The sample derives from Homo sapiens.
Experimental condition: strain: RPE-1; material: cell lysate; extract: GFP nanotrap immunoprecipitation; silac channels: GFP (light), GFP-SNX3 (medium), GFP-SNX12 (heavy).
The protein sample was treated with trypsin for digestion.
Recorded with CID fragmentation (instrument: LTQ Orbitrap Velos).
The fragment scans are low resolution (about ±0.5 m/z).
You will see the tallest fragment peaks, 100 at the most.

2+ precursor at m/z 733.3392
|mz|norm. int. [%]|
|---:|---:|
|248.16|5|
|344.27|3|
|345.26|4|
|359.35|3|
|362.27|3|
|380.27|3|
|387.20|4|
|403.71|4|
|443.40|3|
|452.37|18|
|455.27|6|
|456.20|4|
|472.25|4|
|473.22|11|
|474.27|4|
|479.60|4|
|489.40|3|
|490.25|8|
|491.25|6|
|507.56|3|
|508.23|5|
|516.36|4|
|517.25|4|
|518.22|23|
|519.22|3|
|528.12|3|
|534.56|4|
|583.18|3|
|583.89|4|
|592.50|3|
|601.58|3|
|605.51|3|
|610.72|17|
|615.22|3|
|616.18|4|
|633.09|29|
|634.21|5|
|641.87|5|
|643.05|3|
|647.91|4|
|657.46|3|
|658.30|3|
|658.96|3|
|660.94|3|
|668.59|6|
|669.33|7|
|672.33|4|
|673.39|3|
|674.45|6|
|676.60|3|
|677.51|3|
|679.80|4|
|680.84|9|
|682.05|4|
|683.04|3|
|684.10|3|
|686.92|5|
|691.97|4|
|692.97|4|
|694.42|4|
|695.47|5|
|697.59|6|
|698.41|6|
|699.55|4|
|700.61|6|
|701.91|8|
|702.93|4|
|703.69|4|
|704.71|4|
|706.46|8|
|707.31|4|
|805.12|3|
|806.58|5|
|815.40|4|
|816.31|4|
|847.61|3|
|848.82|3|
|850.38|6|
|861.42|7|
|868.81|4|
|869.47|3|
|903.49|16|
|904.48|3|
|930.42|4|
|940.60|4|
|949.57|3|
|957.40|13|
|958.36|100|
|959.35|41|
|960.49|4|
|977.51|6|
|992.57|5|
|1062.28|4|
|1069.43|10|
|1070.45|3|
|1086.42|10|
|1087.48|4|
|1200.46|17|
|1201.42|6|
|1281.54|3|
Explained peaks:
b2-H2O: 248.16
b3: 380.27
y3: 387.20
b4-H2O: 490.25
b4: 508.23
y4: 518.22
y4 isotope: 519.22
y5-H2O: 615.22
y5-NH3: 616.18
y5: 633.09
y5 isotope: 634.21
b7-H2O: 815.40
b8-H2O: 930.42
y8: 958.36
y8 isotope: 959.35
y9-NH3: 1069.43
y9-NH3 isotope: 1070.45
y9: 1086.42
y9 isotope: 1087.48
y10: 1200.46
y10 isotope: 1201.42
b11: 1281.54
Top hit: EK[+8.0142]NQPEVDMSDR[+10.0083]
Match probability: 99%
Modifications: a heavy SILAC label on K2 and a heavy SILAC label on R12; Theoretical neutral mass: 1464.6634 Da; Precursor mass error: +0.3 ppm; Explained intensity: 44%; Neutral mass: 1464.664 Da